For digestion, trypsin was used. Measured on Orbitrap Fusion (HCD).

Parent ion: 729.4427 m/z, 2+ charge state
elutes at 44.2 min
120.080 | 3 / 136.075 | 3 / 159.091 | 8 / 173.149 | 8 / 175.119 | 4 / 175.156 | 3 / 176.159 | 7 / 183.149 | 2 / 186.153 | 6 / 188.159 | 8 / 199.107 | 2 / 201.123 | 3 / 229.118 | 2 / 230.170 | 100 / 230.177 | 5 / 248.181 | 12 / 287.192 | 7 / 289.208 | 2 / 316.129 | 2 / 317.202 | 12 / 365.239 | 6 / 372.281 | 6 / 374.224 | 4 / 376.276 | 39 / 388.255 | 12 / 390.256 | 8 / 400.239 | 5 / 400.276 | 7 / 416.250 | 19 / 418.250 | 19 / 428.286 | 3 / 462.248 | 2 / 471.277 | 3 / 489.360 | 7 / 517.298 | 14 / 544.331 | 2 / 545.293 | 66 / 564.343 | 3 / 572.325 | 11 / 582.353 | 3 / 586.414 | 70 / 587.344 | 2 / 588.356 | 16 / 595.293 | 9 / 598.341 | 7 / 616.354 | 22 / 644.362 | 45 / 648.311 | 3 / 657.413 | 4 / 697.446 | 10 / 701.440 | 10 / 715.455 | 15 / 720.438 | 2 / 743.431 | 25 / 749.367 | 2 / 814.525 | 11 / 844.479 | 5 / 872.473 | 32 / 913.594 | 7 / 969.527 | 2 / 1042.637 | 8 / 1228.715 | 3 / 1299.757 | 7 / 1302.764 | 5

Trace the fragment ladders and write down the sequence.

Precursor at m/z 729.4427 and 2+, hence neutral mass 1456.871 Da.

y ions read from the C-terminal end; the starting point is water plus a proton (19.018):
y1 376.276: +357.258 = K(+229.16)
y2 489.360: +113.084 = L/I
y3 586.414: +97.054 = P
y4 715.455: +129.041 = E
y5 814.525: +99.070 = V
y6 913.594: +99.069 = V
y7 1042.637: +129.043 = E
Gap between the last y ion and the whole peptide (MH+): 415.24 = W with the terminal +229.16

In the b series, reading runs from the N-terminus and begins at a proton (1.007):
b1 416.250: +415.243 = W with the terminal +229.16
b2 545.293: +129.043 = E
b3 644.362: +99.069 = V
b4 743.431: +99.069 = V
b5 872.473: +129.042 = E
b6 969.527: +97.054 = P
Beyond the last b ion, up to the whole peptide (MH+, less water): 470.34 = tentatively K(+229.16) + L/I, order unknown

Peptide matched to the spectrum: (+229.16)-WEVVEPLK(+229.16), computed mass 1456.870 Da. The mass differences alone cannot distinguish L from I.

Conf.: 99%
Annotated peaks:
159.091: immonium W
201.123: internal EV-CO
229.118: internal EV
230.170: intact tag
376.276: y1+
388.255: a1+
416.250: b1+
489.360: y2+
517.298: a2+
545.293: b2+
586.414: y3+
644.362: b3+
697.446: y4-H2O+
715.455: y4+
720.438: parent-H2O++
743.431: b4+
814.525: y5+
844.479: a5+
872.473: b5+
913.594: y6+
969.527: b6+
1042.637: y7+